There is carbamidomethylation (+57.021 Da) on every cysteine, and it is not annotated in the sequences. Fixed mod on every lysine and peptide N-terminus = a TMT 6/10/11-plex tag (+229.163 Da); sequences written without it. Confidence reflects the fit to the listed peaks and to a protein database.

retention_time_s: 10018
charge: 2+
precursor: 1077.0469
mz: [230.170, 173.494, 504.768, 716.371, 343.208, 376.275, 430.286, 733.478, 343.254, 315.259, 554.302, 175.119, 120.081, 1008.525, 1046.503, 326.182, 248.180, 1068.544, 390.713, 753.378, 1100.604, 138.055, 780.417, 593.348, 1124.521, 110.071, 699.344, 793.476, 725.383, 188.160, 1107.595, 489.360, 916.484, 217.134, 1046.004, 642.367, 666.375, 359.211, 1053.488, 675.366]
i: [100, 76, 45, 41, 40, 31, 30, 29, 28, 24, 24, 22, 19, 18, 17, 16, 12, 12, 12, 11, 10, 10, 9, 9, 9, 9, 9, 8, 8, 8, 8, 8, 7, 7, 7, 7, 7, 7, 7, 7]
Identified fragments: [(120.081, "Imm-F"), (175.119, "y(1)+"), (230.170, "intact tag"), (315.259, "a(1)+"), (326.182, "y(3)-NH3+"), (343.208, "y(3)+"), (343.254, "b(1)+"), (430.286, "b(2)+"), (593.348, "b(3)+"), (699.344, "y(6)-NH3+"), (716.371, "y(6)+"), (725.383, "a(4)+"), (753.378, "b(4)+"), (916.484, "y(8)+"), (1053.488, "b(8)+"), (1100.604, "y(10)+"), (1124.521, "b(9)+")]
Proposed sequence: LSYCGGGEALTVPFEPAR [99%]
Calculated monoisotopic mass: 2152.0826 Da | Precursor mass error: -1.5 ppm | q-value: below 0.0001 | Precursor neutral mass: 2152.079 Da | Residues whose order the peaks leave open: G5-E8, T11-V12, P13-E15, P16-A17

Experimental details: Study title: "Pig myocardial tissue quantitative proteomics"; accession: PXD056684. The sample under study is from Sus scrofa domesticus. Recorded for this sample: strain: Large White; material: myocardial tissue. The digestion used trypsin. Spectra were acquired by HCD fragmentation; the instrument was Orbitrap Fusion.